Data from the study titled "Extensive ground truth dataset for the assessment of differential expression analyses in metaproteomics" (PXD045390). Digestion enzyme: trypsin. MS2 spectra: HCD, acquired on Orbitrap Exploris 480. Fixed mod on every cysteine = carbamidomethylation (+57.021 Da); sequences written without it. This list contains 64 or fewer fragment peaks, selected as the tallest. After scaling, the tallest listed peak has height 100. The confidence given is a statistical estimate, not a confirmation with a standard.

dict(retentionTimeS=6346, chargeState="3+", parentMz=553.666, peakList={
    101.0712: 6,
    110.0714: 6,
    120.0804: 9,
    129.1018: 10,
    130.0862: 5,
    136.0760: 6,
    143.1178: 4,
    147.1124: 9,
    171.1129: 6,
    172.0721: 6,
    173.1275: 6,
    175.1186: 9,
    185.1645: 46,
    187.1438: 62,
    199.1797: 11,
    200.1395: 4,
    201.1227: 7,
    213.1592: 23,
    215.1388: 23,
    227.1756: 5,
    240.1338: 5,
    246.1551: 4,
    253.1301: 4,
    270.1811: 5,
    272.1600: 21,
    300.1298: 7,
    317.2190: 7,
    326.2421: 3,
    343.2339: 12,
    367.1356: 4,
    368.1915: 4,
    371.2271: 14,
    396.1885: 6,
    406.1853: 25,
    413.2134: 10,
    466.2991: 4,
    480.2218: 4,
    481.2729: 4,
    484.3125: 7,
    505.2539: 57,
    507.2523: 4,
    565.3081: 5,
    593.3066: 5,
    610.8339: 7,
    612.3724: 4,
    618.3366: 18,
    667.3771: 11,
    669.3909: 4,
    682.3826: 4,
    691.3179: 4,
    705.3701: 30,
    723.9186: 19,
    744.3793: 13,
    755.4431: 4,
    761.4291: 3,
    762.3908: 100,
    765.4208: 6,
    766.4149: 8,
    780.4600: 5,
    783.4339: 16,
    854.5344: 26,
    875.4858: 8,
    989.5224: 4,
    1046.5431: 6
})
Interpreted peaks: 110.0714 [imm(H)], 129.1018 [y1-H2O+], 130.0862 [y1-NH3+], 147.1124 [y1+], 185.1645 [a2+], 213.1592 [b2+], 317.2190 [y3+], 326.2421 [b3+], 367.1356 [int. DNH], 480.2218 [int. IDNH], 610.8339 [y11++], 667.3771 [y12++], 723.9186 [y13++], 780.4600 [y14++], 854.5344 [y8+]
Best match: VLLIDNHPLVLDGLK 0.50 / VILIDNHPLVLDGLK 0.50
Leucine and isoleucine cannot be told apart here.
Another precursor seems to contribute: TLGVIGAGNIGSIVCAR (3+), giving 175.1186 [y1+], 215.1388 [b2+], 246.1551 [y2+], 272.1600 [b3+], 371.2271 [b4+], 406.1853 [y3+], 484.3125 [b5+], 505.2539 [y4+], 612.3724 [b7+], 618.3366 [y5+], 669.3909 [b8+], 705.3701 [y6+], 762.3908 [y7+], 783.4339 [b9+], 989.5224 [y9+], 1046.5431 [y10+]